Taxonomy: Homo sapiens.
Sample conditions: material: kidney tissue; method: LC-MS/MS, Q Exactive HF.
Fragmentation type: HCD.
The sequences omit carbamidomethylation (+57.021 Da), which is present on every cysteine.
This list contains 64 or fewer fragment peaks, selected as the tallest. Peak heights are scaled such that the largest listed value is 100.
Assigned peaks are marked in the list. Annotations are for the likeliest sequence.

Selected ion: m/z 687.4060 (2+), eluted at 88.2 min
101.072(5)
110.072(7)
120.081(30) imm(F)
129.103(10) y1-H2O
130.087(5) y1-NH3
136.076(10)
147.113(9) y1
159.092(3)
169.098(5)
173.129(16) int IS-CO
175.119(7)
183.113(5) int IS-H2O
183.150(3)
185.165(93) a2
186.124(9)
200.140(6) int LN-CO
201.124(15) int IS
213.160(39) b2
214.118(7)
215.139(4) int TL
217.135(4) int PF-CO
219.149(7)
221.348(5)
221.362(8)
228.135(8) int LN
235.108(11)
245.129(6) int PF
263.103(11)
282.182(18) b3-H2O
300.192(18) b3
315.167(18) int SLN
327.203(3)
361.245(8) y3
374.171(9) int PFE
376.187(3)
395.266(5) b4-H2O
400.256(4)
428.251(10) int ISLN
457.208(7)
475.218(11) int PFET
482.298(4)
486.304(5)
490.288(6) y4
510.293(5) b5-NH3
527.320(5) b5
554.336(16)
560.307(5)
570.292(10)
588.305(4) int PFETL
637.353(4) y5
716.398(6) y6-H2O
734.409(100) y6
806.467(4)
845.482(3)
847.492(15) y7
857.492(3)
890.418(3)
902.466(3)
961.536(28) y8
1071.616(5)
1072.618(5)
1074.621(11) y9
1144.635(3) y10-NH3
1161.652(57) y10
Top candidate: VISLNIPFETLK
ID confidence: very high
Formula: C65H108N14O18
Monoisotopic mass: 1372.7966 Da
Error: +0.6 ppm
Intensity explained: 76%
Bond coverage: 9 of 11
Measured neutral mass: 1372.797 Da
Order not fixed by the main ion series: V1-I2, T10-L11